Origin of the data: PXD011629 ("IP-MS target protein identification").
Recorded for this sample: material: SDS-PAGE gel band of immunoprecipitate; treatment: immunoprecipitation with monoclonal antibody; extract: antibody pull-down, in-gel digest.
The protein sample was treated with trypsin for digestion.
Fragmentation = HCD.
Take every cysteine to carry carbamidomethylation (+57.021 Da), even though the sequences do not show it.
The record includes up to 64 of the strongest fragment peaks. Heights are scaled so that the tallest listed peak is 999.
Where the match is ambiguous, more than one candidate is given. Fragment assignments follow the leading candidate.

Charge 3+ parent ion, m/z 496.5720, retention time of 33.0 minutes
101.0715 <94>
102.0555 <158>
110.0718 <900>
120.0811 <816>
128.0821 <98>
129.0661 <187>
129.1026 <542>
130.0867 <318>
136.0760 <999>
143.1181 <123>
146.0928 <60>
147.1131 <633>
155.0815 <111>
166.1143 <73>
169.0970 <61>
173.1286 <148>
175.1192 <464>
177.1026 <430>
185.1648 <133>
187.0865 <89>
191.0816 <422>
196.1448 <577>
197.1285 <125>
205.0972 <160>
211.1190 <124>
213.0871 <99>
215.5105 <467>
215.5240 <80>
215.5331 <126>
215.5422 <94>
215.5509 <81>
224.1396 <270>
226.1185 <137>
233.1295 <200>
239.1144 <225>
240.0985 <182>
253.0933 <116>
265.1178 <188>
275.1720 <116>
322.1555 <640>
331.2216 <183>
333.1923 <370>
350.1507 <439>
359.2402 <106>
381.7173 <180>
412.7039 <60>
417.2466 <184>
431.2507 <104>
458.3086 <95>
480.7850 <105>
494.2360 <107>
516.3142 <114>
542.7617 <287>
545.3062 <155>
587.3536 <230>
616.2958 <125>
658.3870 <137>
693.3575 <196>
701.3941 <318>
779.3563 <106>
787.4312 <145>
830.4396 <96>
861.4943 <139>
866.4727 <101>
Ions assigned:
101.0715 → a1+
120.0811 → imm F
136.0760 → imm Y
166.1143 → y2++
175.1192 → y1+
239.1144 → b2-H2O+
240.0985 → b2-NH3+
331.2216 → y2+
412.7039 → y7++
494.2360 → y8++
542.7617 → y9++
616.2958 → y10++
Best candidate: QQFPYGASYDRR, 0.99
PTMs: none | Theoretical neutral mass: 1486.6953 Da | Precursor mass error: -0.8 ppm | Protein: AT-rich interactive domain-containing protein 1B (ARID1B, Q8NFD5) | Protein's organism: Homo sapiens